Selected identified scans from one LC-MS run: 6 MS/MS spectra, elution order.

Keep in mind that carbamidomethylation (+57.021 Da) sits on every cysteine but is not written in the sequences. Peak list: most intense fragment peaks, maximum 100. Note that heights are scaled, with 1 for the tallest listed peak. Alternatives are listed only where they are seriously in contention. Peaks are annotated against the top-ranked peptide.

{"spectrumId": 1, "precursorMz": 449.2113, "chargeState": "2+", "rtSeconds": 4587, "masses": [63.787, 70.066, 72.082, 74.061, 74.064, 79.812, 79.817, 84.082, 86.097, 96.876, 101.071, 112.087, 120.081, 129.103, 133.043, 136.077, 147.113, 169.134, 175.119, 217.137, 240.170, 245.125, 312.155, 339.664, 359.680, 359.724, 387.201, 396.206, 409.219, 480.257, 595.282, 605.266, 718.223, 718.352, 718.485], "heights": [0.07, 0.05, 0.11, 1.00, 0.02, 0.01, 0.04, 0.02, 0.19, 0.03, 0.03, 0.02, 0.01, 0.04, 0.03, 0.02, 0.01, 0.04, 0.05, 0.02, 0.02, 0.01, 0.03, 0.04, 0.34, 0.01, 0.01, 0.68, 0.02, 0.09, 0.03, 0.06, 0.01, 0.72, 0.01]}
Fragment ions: 175.119 (y1); 409.219 (y3); 480.257 (y4); 595.282 (y5); 245.125 (y2-NH3); 86.097 (imm L/I); 112.087 (imm R-NH3); 120.081 (imm F)
Peptide: (ac)-M(ox)LDAFSR
Match confidence: 0.90

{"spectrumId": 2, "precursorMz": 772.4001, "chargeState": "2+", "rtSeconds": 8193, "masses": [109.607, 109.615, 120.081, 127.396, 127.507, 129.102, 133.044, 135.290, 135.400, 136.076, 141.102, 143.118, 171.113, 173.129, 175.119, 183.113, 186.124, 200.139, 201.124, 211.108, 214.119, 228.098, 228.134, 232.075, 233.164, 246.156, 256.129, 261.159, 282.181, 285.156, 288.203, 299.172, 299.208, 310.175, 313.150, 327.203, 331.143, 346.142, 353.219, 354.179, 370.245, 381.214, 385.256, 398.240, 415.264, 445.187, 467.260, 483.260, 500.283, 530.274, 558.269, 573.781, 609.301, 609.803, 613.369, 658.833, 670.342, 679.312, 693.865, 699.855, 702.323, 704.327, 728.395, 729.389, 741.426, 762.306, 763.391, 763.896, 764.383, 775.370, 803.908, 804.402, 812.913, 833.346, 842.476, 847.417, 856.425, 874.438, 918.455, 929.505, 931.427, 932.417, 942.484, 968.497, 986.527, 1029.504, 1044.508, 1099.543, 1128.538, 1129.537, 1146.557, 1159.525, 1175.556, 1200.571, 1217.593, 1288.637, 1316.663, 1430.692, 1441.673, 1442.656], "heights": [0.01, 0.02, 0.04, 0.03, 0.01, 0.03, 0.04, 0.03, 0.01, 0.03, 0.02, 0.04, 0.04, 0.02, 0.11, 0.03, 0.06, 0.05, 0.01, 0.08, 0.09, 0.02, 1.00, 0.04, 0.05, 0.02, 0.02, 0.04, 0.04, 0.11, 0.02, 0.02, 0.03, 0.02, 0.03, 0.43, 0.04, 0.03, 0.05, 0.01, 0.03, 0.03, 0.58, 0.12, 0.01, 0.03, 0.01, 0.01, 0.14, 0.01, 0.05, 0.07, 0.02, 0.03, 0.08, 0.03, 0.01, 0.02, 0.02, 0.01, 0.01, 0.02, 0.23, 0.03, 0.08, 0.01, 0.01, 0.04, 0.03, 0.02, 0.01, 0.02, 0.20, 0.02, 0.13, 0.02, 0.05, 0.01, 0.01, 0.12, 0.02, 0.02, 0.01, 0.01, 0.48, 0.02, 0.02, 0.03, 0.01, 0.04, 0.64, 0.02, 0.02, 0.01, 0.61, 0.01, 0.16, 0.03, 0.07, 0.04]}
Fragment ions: 175.119 (y1); 288.203 (y2); 385.256 (y3); 500.283 (y4); 613.369 (y5); 741.426 (y6); 842.476 (y7); 929.505 (y8); 986.527 (y9); 1146.557 (y10); 573.781 (y10²⁺); 1217.593 (y11); 609.301 (y11²⁺); 1316.663 (y12); 658.833 (y12²⁺); 1430.692 (y13); 228.134 (b2); 327.203 (b3); 398.240 (b4); 558.269 (b5); 702.323 (b7); 931.427 (b9); 1044.508 (b10); 483.260 (y4-NH3); 1128.538 (y10-H2O); 1129.537 (y10-NH3); 1200.571 (y11-NH3); 211.108 (b2-NH3); 310.175 (b3-NH3); 381.214 (b4-NH3); 200.139 (a2); 299.208 (a3); 370.245 (a4); 530.274 (a5); 763.391 (parent-H2O²⁺); 143.118 (internal VA-CO); 171.113 (internal VA); 186.124 (internal NV-CO); 214.119 (internal NV); 232.075 (internal AC); 285.156 (internal NVA); 331.143 (internal VAC); 445.187 (internal NVAC); 133.044 (imm C(cam)); 609.803 (y11²⁺ 13C)
Peptide: INVACGSTQLDPLR
Match confidence: 0.99

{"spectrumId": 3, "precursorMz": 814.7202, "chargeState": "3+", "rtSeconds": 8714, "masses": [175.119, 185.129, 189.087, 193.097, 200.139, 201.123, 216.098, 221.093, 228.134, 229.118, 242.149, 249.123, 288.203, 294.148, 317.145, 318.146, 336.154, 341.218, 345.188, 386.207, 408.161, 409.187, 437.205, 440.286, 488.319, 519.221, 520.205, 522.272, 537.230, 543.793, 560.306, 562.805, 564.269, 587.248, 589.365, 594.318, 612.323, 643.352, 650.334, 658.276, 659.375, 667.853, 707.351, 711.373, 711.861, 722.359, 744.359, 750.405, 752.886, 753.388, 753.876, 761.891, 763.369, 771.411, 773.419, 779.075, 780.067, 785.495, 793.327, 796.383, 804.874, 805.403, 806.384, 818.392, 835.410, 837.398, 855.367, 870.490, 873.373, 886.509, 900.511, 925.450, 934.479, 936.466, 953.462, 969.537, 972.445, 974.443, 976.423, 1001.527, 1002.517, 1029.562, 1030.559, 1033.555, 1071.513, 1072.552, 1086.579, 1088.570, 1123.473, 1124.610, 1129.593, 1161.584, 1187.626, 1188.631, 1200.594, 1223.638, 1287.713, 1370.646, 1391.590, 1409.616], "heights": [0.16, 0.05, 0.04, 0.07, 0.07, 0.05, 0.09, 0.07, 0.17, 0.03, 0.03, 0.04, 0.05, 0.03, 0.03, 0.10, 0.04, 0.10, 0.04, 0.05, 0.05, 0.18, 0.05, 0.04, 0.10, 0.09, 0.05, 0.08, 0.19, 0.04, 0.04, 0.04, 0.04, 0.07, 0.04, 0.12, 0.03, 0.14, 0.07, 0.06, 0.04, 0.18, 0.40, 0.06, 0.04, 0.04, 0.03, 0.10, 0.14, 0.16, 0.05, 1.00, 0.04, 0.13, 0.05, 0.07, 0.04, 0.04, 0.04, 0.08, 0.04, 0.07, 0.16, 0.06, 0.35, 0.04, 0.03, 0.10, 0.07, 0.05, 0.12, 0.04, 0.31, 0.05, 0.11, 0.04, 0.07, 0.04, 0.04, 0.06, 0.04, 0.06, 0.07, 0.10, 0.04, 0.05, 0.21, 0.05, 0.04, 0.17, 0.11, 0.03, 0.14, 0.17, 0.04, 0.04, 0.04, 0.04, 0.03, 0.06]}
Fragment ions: 175.119 (y1); 409.187 (y3); 522.272 (y4); 650.334 (y5); 707.351 (y6); 835.410 (y7); 934.479 (y8); 1033.555 (y9); 953.462 (y17²⁺); 221.093 (b2); 537.230 (b5); 1123.473 (b10); 345.188 (y3-CH4SO); 643.352 (y6-CH4SO); 771.411 (y7-CH4SO); 519.221 (b5-H2O); 520.205 (b5-NH3); 976.423 (b9-H2O); 1391.590 (b13-H2O); 193.097 (a2); 317.145 (internal SQT); 386.207 (internal ASQV); 587.248 (internal PCSLE)
Peptide: GYSQTPCSLEASQVVQGQISM(ox)R
Match confidence: 0.99

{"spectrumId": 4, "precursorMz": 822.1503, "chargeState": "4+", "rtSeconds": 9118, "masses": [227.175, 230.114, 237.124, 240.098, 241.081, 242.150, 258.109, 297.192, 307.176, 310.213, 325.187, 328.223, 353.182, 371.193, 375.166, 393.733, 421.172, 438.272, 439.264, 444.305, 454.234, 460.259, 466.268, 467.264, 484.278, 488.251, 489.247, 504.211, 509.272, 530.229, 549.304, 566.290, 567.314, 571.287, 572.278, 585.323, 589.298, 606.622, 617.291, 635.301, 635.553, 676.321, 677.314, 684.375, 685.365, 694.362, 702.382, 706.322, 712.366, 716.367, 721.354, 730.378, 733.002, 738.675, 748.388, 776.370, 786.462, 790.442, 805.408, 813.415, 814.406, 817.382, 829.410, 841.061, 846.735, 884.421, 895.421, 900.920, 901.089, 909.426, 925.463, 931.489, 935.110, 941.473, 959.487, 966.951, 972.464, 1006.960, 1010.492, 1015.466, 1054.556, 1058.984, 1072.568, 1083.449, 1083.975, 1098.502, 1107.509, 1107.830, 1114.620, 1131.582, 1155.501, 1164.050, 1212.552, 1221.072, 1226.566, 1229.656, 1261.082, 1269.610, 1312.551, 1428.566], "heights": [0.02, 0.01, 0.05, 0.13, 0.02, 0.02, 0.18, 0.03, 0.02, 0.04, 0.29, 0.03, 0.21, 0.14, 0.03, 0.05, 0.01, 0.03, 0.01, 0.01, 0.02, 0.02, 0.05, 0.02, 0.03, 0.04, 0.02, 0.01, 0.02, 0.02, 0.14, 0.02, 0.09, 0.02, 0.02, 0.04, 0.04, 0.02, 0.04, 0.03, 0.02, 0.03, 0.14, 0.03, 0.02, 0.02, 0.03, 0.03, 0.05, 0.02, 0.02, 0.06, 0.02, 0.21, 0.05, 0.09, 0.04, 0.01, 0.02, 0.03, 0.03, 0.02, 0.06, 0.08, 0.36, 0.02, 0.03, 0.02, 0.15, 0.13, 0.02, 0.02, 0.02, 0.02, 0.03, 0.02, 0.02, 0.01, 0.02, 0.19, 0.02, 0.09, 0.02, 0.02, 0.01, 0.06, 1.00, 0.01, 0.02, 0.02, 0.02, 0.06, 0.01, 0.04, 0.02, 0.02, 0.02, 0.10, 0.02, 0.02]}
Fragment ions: 444.305 (y3); 786.462 (y6); 393.733 (y6²⁺); 1131.582 (y9); 566.290 (y9²⁺); 716.367 (y12²⁺); 829.410 (y14²⁺); 909.426 (y15²⁺); 606.622 (y15³⁺); 1015.466 (y17²⁺); 677.314 (y17³⁺); 1058.984 (y18²⁺); 706.322 (y18³⁺); 1107.509 (y19²⁺); 738.675 (y19³⁺); 1164.050 (y20²⁺); 776.370 (y20³⁺); 1221.072 (y21²⁺); 1269.610 (y22²⁺); 846.735 (y22³⁺); 901.089 (y23³⁺); 972.464 (y25³⁺); 258.109 (b2); 371.193 (b3); 484.278 (b4); 585.323 (b5); 748.388 (b6); 959.487 (b8); 1072.568 (b9); 900.920 (y15-NH3²⁺); 1006.960 (y17-NH3²⁺); 1098.502 (y19-H2O²⁺); 1212.552 (y21-NH3²⁺); 1261.082 (y22-NH3²⁺); 240.098 (b2-H2O); 241.081 (b2-NH3); 353.182 (b3-H2O); 466.268 (b4-H2O); 567.314 (b5-H2O); 730.378 (b6-H2O); 941.473 (b8-H2O); 1054.556 (b9-H2O); 230.114 (a2); 931.489 (a8); 227.175 (internal LL); 242.150 (internal QL); 310.213 (internal LLT-H2O); 325.187 (internal PNL); 328.223 (internal LLT); 375.166 (internal YPN); 488.251 (internal YPNL); 509.272 (internal PNLPS)
Peptide: EQLLTYPNLPSPDCPEGKDETDNVELRR
Match confidence: 0.99

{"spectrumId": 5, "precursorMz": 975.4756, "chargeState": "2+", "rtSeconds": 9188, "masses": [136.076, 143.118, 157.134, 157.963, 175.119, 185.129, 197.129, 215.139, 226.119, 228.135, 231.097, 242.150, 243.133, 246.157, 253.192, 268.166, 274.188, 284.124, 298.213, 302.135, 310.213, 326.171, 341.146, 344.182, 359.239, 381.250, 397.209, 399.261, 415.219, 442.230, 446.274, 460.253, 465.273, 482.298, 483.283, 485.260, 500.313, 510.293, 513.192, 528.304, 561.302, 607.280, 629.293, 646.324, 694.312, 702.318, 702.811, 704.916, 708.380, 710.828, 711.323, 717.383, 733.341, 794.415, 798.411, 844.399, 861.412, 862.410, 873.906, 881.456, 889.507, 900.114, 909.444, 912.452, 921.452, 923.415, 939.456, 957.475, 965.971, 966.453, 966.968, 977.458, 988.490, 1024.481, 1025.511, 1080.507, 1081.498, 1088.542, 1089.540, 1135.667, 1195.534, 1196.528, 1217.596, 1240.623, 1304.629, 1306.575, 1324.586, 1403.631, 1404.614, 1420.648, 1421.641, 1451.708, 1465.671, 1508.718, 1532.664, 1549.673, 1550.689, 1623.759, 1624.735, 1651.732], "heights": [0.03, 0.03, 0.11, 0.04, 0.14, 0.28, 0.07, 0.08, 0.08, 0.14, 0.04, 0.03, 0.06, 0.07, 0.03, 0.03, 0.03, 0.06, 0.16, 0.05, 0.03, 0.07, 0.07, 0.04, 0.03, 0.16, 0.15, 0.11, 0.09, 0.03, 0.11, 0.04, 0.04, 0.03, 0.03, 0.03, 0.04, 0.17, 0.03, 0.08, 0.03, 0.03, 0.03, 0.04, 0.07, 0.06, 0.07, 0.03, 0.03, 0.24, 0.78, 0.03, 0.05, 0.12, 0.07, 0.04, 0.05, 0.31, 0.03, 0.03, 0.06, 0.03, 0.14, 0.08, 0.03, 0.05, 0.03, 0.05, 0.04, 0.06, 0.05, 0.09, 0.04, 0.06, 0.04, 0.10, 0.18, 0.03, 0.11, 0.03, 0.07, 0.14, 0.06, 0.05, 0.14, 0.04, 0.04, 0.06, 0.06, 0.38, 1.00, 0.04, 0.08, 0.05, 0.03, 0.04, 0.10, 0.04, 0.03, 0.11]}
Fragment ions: 175.119 (y1); 274.188 (y2); 460.253 (y4); 862.410 (y8); 1089.540 (y10); 1217.596 (y11); 1304.629 (y12); 1451.708 (y13); 1508.718 (y14); 1623.759 (y15); 228.135 (b2); 442.230 (b4); 646.324 (b6); 861.412 (b8); 1088.542 (b10); 798.411 (y8-CH4SO); 912.452 (y9-CH4SO); 1240.623 (y12-CH4SO); 629.293 (b6-NH3); 957.475 (b9-NH3); 966.968 (parent-NH3²⁺)
Peptide: LNVDGFSQINPASM(ox)GEVR
Match confidence: 0.99

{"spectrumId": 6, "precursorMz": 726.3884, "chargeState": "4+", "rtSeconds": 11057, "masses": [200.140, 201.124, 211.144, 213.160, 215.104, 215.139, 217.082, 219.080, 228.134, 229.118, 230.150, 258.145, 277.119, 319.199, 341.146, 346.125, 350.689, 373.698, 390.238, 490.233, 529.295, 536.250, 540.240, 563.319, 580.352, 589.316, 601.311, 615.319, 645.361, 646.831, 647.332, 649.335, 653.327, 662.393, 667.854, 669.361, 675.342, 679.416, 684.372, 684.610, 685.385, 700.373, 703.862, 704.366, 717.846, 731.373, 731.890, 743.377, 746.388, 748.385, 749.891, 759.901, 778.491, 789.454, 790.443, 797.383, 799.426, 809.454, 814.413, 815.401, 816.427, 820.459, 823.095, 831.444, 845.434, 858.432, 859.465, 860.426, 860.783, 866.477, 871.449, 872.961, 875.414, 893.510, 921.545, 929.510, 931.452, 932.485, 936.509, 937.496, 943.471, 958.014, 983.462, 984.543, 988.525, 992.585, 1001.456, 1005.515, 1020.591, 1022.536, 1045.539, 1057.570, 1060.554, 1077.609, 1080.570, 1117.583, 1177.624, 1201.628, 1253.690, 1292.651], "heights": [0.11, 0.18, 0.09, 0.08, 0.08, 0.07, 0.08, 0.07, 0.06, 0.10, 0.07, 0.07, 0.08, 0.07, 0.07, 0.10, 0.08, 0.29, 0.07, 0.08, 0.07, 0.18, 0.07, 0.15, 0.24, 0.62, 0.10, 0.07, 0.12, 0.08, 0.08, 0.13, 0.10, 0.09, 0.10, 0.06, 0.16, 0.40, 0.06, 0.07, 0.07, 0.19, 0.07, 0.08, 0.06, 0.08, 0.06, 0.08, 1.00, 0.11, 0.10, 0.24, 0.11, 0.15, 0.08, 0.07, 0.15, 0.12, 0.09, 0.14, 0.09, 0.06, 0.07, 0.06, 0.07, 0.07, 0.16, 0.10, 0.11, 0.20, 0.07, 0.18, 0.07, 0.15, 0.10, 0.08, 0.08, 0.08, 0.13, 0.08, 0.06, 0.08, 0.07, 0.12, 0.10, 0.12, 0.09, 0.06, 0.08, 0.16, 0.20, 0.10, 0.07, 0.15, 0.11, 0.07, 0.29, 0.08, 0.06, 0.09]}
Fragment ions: 536.250 (y4); 649.335 (y5); 746.388 (y6); 373.698 (y6²⁺); 859.465 (y7); 988.525 (y8); 1045.539 (y9); 213.160 (b2); 685.385 (b6); 871.449 (b8); 984.543 (b9); 749.891 (b13²⁺); 799.426 (b14²⁺); 872.961 (b15²⁺); 929.510 (b16²⁺); 958.014 (b17²⁺); 1022.536 (b18²⁺)
Peptide: LVNKETGEIKEQEVFIGELPLMTER
Match confidence: 0.99

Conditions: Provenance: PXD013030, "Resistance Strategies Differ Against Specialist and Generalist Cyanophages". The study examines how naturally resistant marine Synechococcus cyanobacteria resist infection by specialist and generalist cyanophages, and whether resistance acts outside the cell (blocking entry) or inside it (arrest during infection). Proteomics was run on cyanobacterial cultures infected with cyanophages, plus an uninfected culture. Conditions of this sample: organism: Synechococcus; treatment: cyanophage infection. Proteins were cut into peptides with trypsin. The measurements used Q Exactive as the mass spectrometer and HCD for fragmentation.